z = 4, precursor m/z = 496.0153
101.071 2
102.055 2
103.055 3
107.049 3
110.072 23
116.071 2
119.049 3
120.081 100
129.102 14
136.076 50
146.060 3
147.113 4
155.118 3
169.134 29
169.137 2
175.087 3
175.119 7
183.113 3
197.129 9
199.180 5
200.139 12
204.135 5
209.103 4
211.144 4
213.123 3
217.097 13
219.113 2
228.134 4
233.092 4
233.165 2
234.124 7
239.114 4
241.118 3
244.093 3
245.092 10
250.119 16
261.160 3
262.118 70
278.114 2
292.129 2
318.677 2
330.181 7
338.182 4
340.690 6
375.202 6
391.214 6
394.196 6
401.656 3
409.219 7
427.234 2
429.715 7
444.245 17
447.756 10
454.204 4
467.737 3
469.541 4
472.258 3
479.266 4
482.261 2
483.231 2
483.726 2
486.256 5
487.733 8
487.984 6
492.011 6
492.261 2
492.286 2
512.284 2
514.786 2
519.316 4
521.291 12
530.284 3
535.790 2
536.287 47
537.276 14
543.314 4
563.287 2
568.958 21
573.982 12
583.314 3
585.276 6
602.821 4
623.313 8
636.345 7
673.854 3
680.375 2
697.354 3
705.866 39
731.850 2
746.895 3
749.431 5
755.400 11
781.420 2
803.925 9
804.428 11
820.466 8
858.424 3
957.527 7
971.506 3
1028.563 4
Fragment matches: 175.119 [y1], 338.182 [y2], 409.219 [y3], 537.276 [y4], 636.345 [y5], 318.677 [y5++], 749.431 [y6], 820.466 [y7], 957.527 [y8], 479.266 [y8++], 1028.563 [y9], 514.786 [y9++], 583.314 [y10++], 705.866 [y13++], 755.400 [y14++], 803.925 [y15++], 536.287 [y15+++], 573.982 [y16+++], 262.118 [b2], 375.202 [b3], 472.258 [b4], 482.261 [b14+++], 245.092 [b2-NH3], 234.124 [a2], 169.134 [int. PV-CO], 197.129 [int. PV], 200.139 [int. NI-CO], 209.103 [int. HA], 211.144 [int. IP], 228.134 [int. NI], 239.114 [int. TH], 101.071 [imm(Q)], 110.072 [imm(H)], 120.081 [imm(F)], 136.076 [imm(Y)], 804.428 [y15++ 13C]
Matches:
#1 FNIPVSGTHAHALVQAYR (confidence 99%)
Modified residues: none | Chemical formula: C90H137N27O24 | Precursor mass error: -0.4 ppm | Share of listed intensity explained: 64% | Bonds covered: 14 of 17 | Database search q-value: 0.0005 | Protein: Nicotinate phosphoribosyltransferase (pncB, O32090) | Organism: Bacillus subtilis | Residues whose order the peaks leave open: F1-N2, S6-T8

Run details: Organism(s): Bacillus subtilis subsp. subtilis str. 168. Sample conditions: strain: 168; material: cell debris (insoluble fraction); treatment: in-cell crosslinking with DSSO; fraction: SCX 14. The proteins had been digested by trypsin. For these measurements the instrument was Q Exactive HF.